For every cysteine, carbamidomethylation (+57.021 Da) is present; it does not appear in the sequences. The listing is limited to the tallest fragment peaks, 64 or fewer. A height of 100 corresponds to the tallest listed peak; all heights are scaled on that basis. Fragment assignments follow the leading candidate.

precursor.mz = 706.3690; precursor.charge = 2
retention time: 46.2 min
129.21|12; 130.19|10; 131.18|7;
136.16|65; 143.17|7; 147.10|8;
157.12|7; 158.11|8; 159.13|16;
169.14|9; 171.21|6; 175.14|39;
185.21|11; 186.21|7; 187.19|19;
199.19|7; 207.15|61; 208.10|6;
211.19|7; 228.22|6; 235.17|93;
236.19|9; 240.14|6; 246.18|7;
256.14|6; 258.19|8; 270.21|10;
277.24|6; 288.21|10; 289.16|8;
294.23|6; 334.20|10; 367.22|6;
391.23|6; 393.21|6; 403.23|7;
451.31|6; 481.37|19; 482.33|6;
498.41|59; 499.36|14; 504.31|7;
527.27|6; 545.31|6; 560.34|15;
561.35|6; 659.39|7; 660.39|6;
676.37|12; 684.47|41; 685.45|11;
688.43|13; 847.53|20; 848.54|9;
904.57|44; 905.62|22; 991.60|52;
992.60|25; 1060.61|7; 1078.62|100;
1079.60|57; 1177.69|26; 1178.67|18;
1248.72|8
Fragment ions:
y1 +R	175.14
y2 +I	288.21
y4 +PL	498.41
y6 +GE	684.47
y7 +Y	847.53
y8 +G	904.57
y9 +S	991.60
y10 +S	1078.62
y11 +V	1177.69
y12 +A	1248.72
b2 +YA	235.17
b3 +V	334.20
y1-H2O	157.12
y1-NH3	158.11
y2-H2O	270.21
y4-NH3	481.37
y10-H2O	1060.61
b4-H2O	403.23
a2	207.15
a4	393.21
y4-NH3 iso1	482.33
y4 iso1	499.36
y6 iso1	685.45
y7 iso1	848.54
y8 iso1	905.62
y9 iso1	992.60
y10 iso1	1079.60
y11 iso1	1178.67
Call: YAVSSGYGEPLIR
How sure: very high, 99%
Mods: none | Elemental formula: C64H98N16O20 | Protein: CAAX prenyl protease (Tb09.211.0680, Q38E89) | Taxon: Trypanosoma brucei | Observed mass: 1410.723 Da | Residues the ladder does not order: G8-E9, P10-L11

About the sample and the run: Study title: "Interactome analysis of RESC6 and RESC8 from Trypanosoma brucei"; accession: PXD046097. Organism of origin: Trypanosoma brucei. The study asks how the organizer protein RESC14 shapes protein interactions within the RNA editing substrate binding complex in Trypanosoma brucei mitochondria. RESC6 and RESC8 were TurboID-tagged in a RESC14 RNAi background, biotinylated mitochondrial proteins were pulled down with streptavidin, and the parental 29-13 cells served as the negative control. Sample conditions: strain: procyclic form 29-13; material: mitochondrial extract; extract: streptavidin pulldown of biotinylated proteins; genotype: parental (no TurboID). Digestion of the proteins employed trypsin. Acquired on Orbitrap Fusion Lumos with HCD. Low-resolution MS/MS; allow 0.5 m/z on fragment masses.